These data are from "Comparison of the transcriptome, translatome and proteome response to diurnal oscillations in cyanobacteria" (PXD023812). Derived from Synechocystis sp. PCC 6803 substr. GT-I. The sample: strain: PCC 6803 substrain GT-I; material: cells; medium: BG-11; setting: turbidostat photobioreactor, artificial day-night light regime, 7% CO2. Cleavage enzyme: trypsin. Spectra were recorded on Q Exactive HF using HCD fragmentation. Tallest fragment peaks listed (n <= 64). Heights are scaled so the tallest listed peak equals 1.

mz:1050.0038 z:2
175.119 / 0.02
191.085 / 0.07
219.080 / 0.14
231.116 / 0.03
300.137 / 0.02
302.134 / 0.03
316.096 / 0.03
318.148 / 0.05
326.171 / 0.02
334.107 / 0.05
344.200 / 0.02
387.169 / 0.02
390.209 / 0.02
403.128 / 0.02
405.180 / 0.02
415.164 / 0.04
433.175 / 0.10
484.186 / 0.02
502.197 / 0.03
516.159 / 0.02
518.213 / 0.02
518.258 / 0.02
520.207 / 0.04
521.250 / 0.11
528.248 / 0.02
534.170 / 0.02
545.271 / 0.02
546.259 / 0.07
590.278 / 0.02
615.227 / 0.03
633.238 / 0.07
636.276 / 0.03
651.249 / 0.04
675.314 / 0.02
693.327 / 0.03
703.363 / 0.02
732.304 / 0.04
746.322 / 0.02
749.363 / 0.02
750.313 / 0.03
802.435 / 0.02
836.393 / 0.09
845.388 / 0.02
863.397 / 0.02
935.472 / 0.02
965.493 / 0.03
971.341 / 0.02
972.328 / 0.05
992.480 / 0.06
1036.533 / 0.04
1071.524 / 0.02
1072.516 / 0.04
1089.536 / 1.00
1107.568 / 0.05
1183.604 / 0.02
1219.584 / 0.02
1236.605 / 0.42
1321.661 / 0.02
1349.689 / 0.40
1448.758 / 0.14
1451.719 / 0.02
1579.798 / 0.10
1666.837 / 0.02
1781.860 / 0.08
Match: SMVN[+0.9840]SMVLFPGVSLDMTNR (very strong)
Modifications: deamidation on N4 | Monoisotopic mass: 2097.9897 Da | Intensity explained: 84% | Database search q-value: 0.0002 | Protein's organism: Synechocystis sp.
Fragment matches: y1 = 175.12; a2 = 191.09; b2 = 219.08; internal-MV = 231.12; b3-18 = 300.14; internal-VN[+0.9840]S = 302.13; internal-N[+0.9840]SM-18 = 316.10; b3 = 318.15; internal-N[+0.9840]SM = 334.11; internal-MVL = 344.20; y3 = 390.21; a4 = 405.18; b4-18 = 415.16; b4 = 433.18; b5-18 = 502.20; b5 = 520.21; y4 = 521.25; y10(2+) = 545.27; b6-18 = 633.24; y5 = 636.28; b6 = 651.25; b7-18 = 732.30; y6 = 749.36; b7 = 750.31; y7 = 836.39; b8-18 = 845.39; b8 = 863.40; y9 = 992.48; y10-18 = 1071.52; y10-17 = 1072.52; y10 = 1089.54; y11-17 = 1219.58; y11 = 1236.61; y12 = 1349.69; y13 = 1448.76; y14 = 1579.80; y15 = 1666.84; y16 = 1781.86